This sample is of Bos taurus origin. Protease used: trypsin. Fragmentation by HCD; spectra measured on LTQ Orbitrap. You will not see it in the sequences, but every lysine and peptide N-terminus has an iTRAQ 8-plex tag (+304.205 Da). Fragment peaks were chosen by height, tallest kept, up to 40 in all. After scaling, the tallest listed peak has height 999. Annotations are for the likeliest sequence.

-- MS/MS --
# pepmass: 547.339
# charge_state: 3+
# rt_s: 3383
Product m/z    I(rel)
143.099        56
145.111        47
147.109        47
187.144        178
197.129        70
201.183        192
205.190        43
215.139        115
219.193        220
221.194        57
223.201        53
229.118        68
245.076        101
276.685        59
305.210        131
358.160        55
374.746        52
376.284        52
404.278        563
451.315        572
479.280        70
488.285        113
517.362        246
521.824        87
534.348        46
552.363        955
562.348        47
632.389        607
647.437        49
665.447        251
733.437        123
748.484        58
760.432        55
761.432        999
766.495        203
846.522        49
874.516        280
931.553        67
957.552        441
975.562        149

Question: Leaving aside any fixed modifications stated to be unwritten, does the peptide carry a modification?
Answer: No, none.

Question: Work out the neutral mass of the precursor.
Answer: Computed: 1638.995 Da. Method: (m/z − 1.00728) × 3.

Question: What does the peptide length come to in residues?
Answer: 9 residues long.

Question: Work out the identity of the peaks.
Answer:
451.315 → y1
552.363 → y2
276.685 → y2^2
665.447 → y3
766.495 → y4
404.278 → b1
517.362 → b2
632.389 → b3
761.432 → b4
874.516 → b5
975.562 → b6
534.348 → y2-H2O
647.437 → y3-H2O
748.484 → y4-H2O
374.746 → y4-H2O^2
957.552 → b6-H2O
376.284 → a1
733.437 → a4
846.522 → a5
187.144 → LT-CO internal
197.129 → LT-H2O internal
215.139 → LT internal
229.118 → LD internal
245.076 → DE internal
358.160 → LDE internal
305.210 → cleaved tag

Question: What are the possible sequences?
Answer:
#1 VLDELTLTK: 99%

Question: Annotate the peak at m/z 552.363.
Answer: The annotation at m/z 552.363 is y2, which stands for the last 2 residues (TK), charge 1+.